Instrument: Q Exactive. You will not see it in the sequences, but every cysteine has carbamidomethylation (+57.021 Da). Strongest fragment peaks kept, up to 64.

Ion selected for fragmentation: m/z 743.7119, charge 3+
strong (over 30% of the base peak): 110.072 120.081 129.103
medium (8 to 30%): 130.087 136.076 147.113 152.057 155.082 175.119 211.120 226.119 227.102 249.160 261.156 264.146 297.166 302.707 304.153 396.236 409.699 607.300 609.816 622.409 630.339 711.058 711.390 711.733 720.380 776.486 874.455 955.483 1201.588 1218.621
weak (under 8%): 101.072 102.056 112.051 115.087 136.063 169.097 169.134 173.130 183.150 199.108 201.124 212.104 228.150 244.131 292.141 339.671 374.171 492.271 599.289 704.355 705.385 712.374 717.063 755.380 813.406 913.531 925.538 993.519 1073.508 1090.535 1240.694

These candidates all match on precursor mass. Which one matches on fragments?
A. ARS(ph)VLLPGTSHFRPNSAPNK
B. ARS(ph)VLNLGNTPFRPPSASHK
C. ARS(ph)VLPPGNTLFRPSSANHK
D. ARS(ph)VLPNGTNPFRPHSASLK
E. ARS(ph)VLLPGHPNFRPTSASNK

Candidate E.

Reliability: 0.99
Annotation:
- y1, 147.113
- y2, 261.156
- y7, 704.355
- y11, 1218.621
- y11 2+, 609.816
- y14 2+, 755.380
- b2, 228.150
- b5, 607.300
- b5 2+, 304.153
- b6, 720.380
- b8, 874.455
- y1-H2O, 129.103
- y1-NH3, 130.087
- y2-NH3, 244.131
- y11-NH3, 1201.588
- b2-NH3, 211.120
- b3-H3PO4, 297.166
- b4-H3PO4, 396.236
- b6-H3PO4, 622.409
- b8-H3PO4, 776.486
- b9-H3PO4, 913.531
- precursor-H3PO4 3+, 711.058
- internal PG, 155.082
- internal PT, 199.108
- internal PN, 212.104
- internal PGH, 292.141
- H immonium, 110.072
- F immonium, 120.081
- precursor-H3PO4 3+ M+1, 711.390
- precursor-H3PO4 3+ M+2, 711.733